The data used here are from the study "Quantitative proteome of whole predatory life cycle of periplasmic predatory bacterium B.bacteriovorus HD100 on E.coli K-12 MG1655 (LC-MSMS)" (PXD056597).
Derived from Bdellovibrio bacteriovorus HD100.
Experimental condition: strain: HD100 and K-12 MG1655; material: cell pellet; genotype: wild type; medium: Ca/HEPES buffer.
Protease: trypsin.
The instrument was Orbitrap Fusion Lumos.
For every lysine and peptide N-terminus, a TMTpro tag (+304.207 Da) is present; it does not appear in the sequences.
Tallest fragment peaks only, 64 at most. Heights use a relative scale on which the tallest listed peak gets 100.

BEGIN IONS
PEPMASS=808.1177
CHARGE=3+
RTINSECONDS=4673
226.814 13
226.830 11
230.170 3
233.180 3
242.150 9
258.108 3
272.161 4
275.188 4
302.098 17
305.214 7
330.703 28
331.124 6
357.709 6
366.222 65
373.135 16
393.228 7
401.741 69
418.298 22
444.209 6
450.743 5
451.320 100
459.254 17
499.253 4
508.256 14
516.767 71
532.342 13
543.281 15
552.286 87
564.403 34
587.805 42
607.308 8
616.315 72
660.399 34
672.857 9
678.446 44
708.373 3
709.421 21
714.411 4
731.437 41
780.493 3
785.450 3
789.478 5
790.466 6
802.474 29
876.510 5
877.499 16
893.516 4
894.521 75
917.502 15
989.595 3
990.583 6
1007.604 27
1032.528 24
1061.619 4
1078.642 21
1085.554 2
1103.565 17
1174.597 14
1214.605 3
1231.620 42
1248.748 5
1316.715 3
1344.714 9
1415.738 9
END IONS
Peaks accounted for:
internal-AGL: 242.15
internal-AAD: 258.11
internal-AIS: 272.16
internal-ADD: 302.10
cleaved tag: 305.21
internal-SEN: 331.12
internal-AADD: 373.14
b(1): 418.30
internal-ISEN: 444.21
y(1): 451.32
b(2): 532.34
y(2): 564.40
b(3): 660.40
y(3): 678.45
b(4)-NH3: 714.41
b(4): 731.44
b(5)-NH3: 785.45
y(4)-H2O: 789.48
y(4)-NH3: 790.47
b(5): 802.47
y(5)-H2O: 876.51
y(5)-NH3: 877.50
y(5): 894.52
b(6): 917.50
y(6)-H2O: 989.60
y(6)-NH3: 990.58
y(6): 1007.60
b(7): 1032.53
y(7)-NH3: 1061.62
y(7): 1078.64
b(8)-H2O: 1085.55
b(8): 1103.57
b(9): 1174.60
b(10)-NH3: 1214.61
b(10): 1231.62
y(9): 1248.75
a(11): 1316.72
b(11): 1344.71
b(12): 1415.74
Match: INQAADDAAGLAISENLK
Probability correct: 0.99
PTMs: only the fixed ones
Elemental formula: C92[13C]14H178N24[15N]4O35
Calculated mass: 2421.3360 Da
Error: -2.0 ppm
Intensity explained: 55%
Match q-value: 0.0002
Residues the ladder does not order: S14-E15